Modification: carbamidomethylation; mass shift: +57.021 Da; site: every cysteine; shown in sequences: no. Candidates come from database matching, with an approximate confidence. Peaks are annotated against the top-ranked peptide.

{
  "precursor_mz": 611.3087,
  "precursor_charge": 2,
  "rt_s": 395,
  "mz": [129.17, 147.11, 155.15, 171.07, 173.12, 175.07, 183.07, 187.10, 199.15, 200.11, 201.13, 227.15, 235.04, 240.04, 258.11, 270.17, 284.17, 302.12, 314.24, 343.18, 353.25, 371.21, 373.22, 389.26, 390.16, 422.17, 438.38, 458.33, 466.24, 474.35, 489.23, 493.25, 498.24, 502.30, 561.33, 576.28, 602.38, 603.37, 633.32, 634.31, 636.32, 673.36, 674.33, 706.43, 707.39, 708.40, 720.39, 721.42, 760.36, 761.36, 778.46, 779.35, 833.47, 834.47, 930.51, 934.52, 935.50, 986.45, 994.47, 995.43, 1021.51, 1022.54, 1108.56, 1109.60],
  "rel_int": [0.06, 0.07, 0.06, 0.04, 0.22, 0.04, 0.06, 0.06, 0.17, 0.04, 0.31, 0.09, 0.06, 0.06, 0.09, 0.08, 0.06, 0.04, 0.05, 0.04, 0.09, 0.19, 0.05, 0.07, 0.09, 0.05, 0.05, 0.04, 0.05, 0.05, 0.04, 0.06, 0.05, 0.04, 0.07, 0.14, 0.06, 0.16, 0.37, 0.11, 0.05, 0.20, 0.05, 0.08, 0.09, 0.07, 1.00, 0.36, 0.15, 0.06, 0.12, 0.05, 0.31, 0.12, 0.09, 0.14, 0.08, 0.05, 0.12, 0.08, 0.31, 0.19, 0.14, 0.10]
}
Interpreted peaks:
mz,ion
173.12,a(2)
175.07,y(1)
183.07,b(2)-H2O
201.13,b(2)
270.17,b(3)-H2O
371.21,b(4)-H2O
373.22,y(3)-NH3
389.26,b(4)
390.16,y(3)
474.35,a(5)
561.33,a(6)
576.28,y(5)
602.38,precursor-H2O++
633.32,y(6)
634.31,y(6) M+1
720.39,y(7)
721.42,y(7) M+1
833.47,y(8)
834.47,y(8) M+1
934.52,y(9)
935.50,y(9) M+1
1021.51,y(10)
1022.54,y(10) M+1
1108.56,y(11)
1109.60,y(11) M+1
Proposed peptide: LSSTLSGGESQR
Conf.: 0.99
Molecular formula: C48H84N16O21
Organism: Nitrosopumilus maritimus
Residues whose order the peaks leave open: G8-E9, S10-Q11

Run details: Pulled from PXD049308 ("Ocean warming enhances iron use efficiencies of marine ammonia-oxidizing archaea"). Sampled organism(s): Nitrosopumilus maritimus SCM1. Conditions of this sample: strain: SCM1; material: whole cells; medium: trace metal clean medium with 1 mM ammonia. Protease used: trypsin. MS instrument: Orbitrap Fusion. Expect fragment mass errors of up to 0.5 m/z.